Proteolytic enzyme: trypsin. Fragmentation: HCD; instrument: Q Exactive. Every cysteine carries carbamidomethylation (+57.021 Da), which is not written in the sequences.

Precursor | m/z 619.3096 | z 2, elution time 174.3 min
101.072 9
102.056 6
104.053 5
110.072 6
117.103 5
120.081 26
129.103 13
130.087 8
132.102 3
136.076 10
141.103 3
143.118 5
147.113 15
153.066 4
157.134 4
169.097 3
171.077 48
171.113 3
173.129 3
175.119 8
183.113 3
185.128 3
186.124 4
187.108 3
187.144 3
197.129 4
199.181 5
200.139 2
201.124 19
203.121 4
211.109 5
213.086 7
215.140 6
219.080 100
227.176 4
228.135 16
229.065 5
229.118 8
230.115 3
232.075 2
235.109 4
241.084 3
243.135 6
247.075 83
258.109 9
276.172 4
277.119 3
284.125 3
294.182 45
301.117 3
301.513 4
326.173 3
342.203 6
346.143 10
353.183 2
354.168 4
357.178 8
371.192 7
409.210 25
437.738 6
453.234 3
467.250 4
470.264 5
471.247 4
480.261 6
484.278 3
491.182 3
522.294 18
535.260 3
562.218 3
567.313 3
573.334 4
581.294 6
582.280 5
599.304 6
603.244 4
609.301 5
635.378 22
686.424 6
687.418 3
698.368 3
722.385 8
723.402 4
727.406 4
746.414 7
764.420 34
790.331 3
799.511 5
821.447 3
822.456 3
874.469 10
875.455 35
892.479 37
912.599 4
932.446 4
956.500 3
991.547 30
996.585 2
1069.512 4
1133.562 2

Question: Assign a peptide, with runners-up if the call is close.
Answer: DMVQELLDFK
Probability: 99%

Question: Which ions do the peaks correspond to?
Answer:
Q immonium	101.072
E immonium	102.056
M immonium	104.053
F immonium	120.081
y_1-H2O	129.103
y_1-NH3	130.087
y_1	147.113
internal LL-CO	199.181
internal VQ-CO	200.139
internal LD-CO	201.124
internal EL-CO	215.140
a_2	219.080
internal LL	227.176
internal VQ	228.135
b_2-H2O	229.065
internal LD	229.118
internal QE-CO	230.115
internal EL	243.135
b_2	247.075
internal QE	258.109
y_2-H2O	276.172
y_2	294.182
internal LLD	342.203
b_3	346.143
internal QEL-H2O	353.183
internal VQE	357.178
internal QEL	371.192
y_3	409.210
y_7-H2O^2	437.738
internal VQEL	470.264
internal ELLD	471.247
internal QELL	484.278
y_4	522.294
b_5	603.244
y_5	635.378
y_6-H2O	746.414
y_6	764.420
y_7-H2O	874.469
y_7-NH3	875.455
y_7	892.479
y_8	991.547

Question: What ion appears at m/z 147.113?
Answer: Ion: y_1. m/z: 147.113. Corresponds to the last residue (K), charge 1+.

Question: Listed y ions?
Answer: y1, y2, y3, y4, y5, y6, y7 and y8.

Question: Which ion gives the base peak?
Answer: The peak at m/z 219.080 belongs to a_2, i.e. the first 2 residues (DM), charge 1+, minus CO.

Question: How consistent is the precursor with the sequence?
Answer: Error -1.1 ppm vs. calculated m/z 619.3103.